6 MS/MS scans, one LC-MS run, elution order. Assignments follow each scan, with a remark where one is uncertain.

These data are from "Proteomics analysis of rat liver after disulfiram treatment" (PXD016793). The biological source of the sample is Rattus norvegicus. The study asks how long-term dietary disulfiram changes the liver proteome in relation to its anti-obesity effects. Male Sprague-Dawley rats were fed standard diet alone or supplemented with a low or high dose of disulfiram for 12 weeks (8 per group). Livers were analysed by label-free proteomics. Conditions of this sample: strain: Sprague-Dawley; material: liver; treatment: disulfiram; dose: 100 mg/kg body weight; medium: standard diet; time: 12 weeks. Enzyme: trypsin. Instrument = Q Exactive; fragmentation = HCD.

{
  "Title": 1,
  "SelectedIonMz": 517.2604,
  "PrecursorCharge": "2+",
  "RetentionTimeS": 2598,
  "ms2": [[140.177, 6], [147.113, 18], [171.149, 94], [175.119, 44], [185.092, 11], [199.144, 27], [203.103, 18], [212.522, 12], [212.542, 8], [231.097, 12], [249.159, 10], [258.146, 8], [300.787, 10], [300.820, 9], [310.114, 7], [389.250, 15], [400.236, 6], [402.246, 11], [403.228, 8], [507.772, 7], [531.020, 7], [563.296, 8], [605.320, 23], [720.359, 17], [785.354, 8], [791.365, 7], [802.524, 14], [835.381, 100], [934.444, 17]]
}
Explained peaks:
- y1 +R, 175.12
- y3 +IT, 389.25
- y5 +TN(+0.98), 605.32
- y6 +D, 720.36
- y7 +D, 835.38
- y8 +V, 934.44
- b2 +VV, 199.14
- a2, 171.15
Hits:
* VVDDTN(+0.98)ITR - confident
Calculated monoisotopic mass: 1032.5088 Da
Neutral mass: 1032.506 Da
Order taken from the database: T5-N6, I7-T8

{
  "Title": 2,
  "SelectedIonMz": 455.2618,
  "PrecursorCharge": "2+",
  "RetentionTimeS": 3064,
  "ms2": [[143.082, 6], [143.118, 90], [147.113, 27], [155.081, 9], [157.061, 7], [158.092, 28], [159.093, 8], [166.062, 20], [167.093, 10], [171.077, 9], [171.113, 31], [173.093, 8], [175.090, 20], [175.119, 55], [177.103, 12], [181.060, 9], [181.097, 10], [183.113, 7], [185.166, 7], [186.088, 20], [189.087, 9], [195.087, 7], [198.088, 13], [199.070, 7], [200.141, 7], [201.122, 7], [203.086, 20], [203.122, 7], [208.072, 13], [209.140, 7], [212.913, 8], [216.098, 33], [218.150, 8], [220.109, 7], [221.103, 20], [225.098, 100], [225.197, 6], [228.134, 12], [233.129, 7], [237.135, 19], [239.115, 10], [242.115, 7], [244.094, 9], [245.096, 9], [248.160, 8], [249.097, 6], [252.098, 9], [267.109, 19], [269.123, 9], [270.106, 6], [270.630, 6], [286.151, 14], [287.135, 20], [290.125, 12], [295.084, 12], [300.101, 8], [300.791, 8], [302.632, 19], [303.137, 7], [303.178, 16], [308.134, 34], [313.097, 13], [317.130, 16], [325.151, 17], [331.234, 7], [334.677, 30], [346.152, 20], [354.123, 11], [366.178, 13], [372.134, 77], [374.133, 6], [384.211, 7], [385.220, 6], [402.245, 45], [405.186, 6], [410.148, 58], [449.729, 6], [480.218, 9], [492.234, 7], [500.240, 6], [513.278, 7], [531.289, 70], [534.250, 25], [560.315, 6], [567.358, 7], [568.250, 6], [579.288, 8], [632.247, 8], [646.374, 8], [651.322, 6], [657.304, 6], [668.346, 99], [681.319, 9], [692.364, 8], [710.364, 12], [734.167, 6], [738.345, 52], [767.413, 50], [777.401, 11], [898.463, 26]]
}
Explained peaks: nothing assigned
Hits: unknown
Neutral mass: 908.509 Da

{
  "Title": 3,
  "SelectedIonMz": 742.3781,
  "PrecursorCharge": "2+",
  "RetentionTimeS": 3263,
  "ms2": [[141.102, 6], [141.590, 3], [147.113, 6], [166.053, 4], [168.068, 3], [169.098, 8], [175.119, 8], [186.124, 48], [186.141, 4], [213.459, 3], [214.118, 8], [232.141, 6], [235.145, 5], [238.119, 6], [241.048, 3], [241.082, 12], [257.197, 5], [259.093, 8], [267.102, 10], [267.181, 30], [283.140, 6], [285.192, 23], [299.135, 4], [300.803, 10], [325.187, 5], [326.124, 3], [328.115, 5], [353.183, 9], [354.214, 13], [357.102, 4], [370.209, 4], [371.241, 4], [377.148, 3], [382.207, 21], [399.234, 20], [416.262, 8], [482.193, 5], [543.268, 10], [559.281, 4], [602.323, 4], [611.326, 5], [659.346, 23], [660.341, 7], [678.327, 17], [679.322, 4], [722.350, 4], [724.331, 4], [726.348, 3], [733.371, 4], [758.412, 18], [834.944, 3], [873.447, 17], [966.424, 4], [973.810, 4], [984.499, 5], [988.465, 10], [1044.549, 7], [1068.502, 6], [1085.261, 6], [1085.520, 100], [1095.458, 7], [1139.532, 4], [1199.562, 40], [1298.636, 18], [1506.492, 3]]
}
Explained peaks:
- y1 +R, 175.12
- y2 +G, 232.14
- y4 +AL, 416.26
- y6 +GE, 602.32
- y7 +G, 659.35
- y8 +V, 758.41
- y9 +D, 873.45
- y10 +D, 988.47
- y11 +P, 1085.52
- y11^2, 543.27
- y12 +N, 1199.56
- y13 +V, 1298.64
- b2 +GK, 186.12
- b3 +V, 285.19
- b4 +N, 399.23
- b6 +PD, 611.33
- b7 +D, 726.35
- b11, 1068.50
- b12 +A, 1139.53
- b2-17, 169.10
- b3-18, 267.18
- b4-17, 382.21
- a3, 257.20
- a4, 371.24
- parent-18^2, 733.37
- internal VN, 214.12
- internal PDD, 328.12
Hits:
* GKVNPDDVGGEALGR - confident
Calculated monoisotopic mass: 1482.7427 Da
Neutral mass: 1482.742 Da
Cleavage: one end was not made by the enzyme
Order taken from the database: G1-K2, G10-E11

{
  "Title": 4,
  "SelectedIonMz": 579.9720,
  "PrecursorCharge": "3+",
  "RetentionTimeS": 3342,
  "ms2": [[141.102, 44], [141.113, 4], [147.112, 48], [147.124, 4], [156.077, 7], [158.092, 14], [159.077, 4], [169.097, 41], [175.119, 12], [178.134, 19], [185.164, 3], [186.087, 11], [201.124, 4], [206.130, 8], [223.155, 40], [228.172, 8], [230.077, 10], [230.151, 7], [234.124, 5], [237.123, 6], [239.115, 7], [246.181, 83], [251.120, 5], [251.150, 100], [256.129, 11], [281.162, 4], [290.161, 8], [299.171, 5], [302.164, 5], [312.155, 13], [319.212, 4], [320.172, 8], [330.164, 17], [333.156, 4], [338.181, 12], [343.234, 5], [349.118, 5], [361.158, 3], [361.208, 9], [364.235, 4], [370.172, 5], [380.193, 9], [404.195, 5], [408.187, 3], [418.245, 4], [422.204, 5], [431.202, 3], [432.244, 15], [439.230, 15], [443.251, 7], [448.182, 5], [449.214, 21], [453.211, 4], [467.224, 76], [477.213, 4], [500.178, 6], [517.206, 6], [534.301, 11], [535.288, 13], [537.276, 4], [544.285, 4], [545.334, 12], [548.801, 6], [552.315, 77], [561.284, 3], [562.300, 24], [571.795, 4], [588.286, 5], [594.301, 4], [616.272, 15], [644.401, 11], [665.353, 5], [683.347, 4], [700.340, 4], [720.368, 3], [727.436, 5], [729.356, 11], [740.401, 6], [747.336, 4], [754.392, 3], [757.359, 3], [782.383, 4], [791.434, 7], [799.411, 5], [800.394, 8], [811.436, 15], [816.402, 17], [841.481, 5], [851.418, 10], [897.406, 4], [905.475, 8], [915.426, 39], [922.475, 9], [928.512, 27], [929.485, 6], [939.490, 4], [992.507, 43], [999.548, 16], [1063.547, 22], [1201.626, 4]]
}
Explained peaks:
- y1 +K, 147.11
- y7, 740.40
- y8 +A, 811.44
- y9 +Q, 939.49
- y11 +YV, 1201.63
- y13^2 +HT, 720.37
- b2 +NA, 186.09
- b3 +I, 299.17
- b5 +HT, 537.28
- b6 +Y, 700.34
- b7 +V, 799.41
- y2-17, 201.12
- y5-17^2, 290.16
- y9-17, 922.48
- b3-18, 281.16
- b7-17, 782.38
- a2, 158.09
Hits:
* NAIHTYVQAGSH(+57.02)IAAK - unlikely
Neutral mass: 1736.894 Da

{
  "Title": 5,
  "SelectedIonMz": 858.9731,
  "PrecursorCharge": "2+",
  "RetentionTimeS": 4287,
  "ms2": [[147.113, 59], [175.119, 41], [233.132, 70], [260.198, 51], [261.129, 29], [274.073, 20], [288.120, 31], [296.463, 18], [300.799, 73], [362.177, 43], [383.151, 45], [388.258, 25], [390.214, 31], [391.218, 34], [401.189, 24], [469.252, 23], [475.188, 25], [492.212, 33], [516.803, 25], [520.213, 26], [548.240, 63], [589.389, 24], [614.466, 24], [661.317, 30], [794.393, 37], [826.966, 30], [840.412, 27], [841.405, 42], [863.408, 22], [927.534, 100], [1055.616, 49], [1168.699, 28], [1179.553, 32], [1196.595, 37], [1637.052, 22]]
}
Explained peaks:
- y1 +K, 147.11
- y2 +L, 260.20
- y3 +Q, 388.26
- y9, 927.53
- y10 +K, 1055.62
- y11 +I, 1168.70
- b2 +M(+15.99)I, 261.13
- b3 +T, 362.18
- b5 +GE, 548.24
- b6 +I, 661.32
- b4-18, 401.19
- a2, 233.13
- internal TGE, 288.12
Hits:
* M(+15.99)ITGEIKPSAGQVQLK via the M+1 peak - confident
Calculated monoisotopic mass: 1714.9288 Da
Neutral mass: 1715.932 Da (M+1 peak)
Order taken from the database: M1-I2, G4-E5, P8-V13

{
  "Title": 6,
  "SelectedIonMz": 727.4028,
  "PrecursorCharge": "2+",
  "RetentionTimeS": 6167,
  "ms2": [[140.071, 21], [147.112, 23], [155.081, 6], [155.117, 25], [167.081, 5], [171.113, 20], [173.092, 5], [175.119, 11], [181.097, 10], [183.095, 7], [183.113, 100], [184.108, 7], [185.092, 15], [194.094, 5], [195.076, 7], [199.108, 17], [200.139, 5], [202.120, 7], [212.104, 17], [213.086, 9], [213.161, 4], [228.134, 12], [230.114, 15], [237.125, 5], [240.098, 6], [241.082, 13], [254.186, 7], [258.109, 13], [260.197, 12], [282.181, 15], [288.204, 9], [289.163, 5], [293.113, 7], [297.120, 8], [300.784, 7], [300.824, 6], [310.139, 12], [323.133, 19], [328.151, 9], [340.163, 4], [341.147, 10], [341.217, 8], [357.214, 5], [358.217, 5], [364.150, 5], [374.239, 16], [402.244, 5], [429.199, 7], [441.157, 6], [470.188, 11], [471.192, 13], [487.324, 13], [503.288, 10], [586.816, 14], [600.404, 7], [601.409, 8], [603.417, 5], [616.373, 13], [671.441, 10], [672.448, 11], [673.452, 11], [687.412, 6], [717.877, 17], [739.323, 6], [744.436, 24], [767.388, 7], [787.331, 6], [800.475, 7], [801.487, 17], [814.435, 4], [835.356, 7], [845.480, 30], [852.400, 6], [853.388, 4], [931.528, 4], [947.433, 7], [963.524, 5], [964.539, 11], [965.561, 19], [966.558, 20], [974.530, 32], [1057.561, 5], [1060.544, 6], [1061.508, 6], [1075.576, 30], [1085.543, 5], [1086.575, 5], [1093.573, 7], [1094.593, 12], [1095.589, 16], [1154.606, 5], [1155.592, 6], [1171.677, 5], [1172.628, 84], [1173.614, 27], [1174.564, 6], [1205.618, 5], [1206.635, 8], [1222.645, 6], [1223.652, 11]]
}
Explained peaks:
- y1 +R, 175.12
- y2 +N, 289.16
- y3 +L, 402.24
- y4 +T, 503.29
- y5 +L, 616.37
- y6 +A, 687.41
- y7 +G, 744.44
- y8 +T, 845.48
- y9 +E, 974.53
- y10 +T, 1075.58
- y11 +P, 1172.63
- y11^2, 586.82
- b2 +(+26.02)-VG, 183.11
- b3 +V, 282.18
- b8, 767.39
- y10-18, 1057.56
- y11-18, 1154.61
- y11-17, 1155.59
- a2, 155.12
- a3, 254.19
- internal TGA-18, 212.10
- internal TGA, 230.11
- internal PTE-18, 310.14
- internal PTE, 328.15
- internal PTET, 429.20
Hits:
* (+26.02)-VGVPTETGALTLNR - probable
Calculated monoisotopic mass: 1452.7936 Da
Neutral mass: 1452.791 Da
Order taken from the database: V1-G2